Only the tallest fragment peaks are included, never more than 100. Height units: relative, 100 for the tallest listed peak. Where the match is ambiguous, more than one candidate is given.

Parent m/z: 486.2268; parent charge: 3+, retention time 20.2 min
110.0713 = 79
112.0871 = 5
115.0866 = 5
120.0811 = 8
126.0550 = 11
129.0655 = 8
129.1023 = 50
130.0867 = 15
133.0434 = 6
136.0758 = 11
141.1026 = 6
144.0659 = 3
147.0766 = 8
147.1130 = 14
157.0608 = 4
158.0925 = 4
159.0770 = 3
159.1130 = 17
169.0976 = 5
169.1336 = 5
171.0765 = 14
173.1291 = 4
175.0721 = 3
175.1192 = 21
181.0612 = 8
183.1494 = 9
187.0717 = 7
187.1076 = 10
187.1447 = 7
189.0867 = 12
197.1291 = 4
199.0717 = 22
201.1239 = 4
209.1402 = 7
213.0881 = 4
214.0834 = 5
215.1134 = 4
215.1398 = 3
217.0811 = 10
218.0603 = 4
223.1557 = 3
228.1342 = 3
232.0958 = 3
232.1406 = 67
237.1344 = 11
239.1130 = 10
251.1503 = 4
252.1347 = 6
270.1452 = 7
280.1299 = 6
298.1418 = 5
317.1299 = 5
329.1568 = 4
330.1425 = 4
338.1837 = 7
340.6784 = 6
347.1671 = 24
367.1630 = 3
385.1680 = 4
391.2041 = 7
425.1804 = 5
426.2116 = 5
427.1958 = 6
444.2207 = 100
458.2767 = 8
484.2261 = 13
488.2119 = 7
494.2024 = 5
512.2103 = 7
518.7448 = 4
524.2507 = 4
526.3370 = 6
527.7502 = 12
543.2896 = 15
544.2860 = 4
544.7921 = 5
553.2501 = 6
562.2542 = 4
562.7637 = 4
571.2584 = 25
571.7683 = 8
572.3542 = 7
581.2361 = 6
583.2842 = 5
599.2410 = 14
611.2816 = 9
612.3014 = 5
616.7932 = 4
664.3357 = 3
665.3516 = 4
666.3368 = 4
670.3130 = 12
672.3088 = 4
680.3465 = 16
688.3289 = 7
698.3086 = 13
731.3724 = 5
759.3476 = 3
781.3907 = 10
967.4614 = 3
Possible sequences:
- ESVSSGETHVPN(deam)GR: 0.99
Mods: deamidation on N12; Bond coverage: 11 of 13; Protein: Adenylate cyclase type 7 (ADCY7, P51828); Residues whose order the peaks leave open: E1-S2, G6-E7
Labelled peaks: 175.1192: y1 | 232.1406: y2 | 347.1671: y3 | 444.2207: y4 | 543.2896: y5 | 680.3465: y6 | 340.6784: y6++ | 781.3907: y7 | 391.2041: y7++ | 967.4614: y9 | 527.7502: y10++ | 571.2584: y11++ | 217.0811: b2 | 158.0925: y1-NH3 | 215.1134: y2-NH3 | 329.1568: y3-H2O | 330.1425: y3-NH3 | 426.2116: y4-H2O | 427.1958: y4-NH3 | 518.7448: y10-H2O++ | 562.2542: y11-H2O++ | 199.0717: b2-H2O | 298.1418: b3-H2O | 385.1680: b4-H2O | 189.0867: a2 | 147.0766: int(SS-CO) | 157.0608: int(SS-H2O) | 159.0770: int(GE-CO) | 159.1130: int(SV-CO) | 169.0976: int(SV-H2O) | 169.1336: int(VP-CO) | 175.0721: int(SS) | 187.0717: int(GE) | 187.1076: int(SV) | 197.1291: int(VP) | 209.1402: int(HV-CO) | 213.0881: int(PN(deam)) | 237.1344: int(HV) | 239.1130: int(TH) | 338.1837: int(THV) | 425.1804: int(GETH) | 110.0713: Imm-H | 112.0871: Imm-R-NH3

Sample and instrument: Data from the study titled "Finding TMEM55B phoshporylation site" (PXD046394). This sample is of Homo sapiens origin. Recorded for this sample: strain: U2OS; material: cells; genotype: TMEM55B wild type-GFP expression (adenovirus); treatment: sodium arsenite; dose: 300 µM; time: 2 h; extract: GFP pull-down, gel band, chymotrypsin digest. Fragment spectra were generated by HCD and measured on Orbitrap Fusion Lumos.